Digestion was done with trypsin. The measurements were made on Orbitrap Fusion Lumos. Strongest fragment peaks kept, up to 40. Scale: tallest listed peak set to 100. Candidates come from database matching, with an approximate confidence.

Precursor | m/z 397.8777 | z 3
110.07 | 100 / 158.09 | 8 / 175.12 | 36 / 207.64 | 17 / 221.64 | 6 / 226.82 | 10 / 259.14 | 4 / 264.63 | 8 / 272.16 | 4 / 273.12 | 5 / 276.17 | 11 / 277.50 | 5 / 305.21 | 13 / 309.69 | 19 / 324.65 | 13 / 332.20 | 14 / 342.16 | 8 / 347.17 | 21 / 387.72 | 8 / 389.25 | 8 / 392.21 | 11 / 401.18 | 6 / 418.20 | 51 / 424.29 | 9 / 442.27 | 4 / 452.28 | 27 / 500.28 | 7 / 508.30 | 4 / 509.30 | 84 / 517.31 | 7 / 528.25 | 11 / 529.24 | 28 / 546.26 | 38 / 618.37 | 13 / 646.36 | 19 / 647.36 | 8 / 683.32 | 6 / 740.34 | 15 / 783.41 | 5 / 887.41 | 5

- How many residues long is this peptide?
  Residues: 8.

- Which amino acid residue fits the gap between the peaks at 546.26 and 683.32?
  Between the peaks lies a gap of 137.06, matching histidine (H), for which the residue mass is 137.06.

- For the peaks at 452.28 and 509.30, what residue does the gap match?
  The difference is 57.02, which corresponds to glycine (G), residue mass 57.02.

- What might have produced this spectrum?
  - [TMTpro]-FGHQAGDR [almost certain, 99%]

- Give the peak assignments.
  Imm-H (110.07), b2 (509.30), y4 (418.20), y5 (546.26), y1 (175.12), y5-NH3 (529.24), b1 (452.28), y3 (347.17), b3 (646.36), y7 (740.34), a3 (618.37), intact tag (305.21), p-NH3 3+ (392.21), y5-H2O (528.25), a1 (424.29), b4 2+ (387.72), y6 2+ (342.16), y1-NH3 (158.09), y5-H2O 2+ (264.63), y4-NH3 (401.18), y6 (683.32), y2-NH3 (273.12)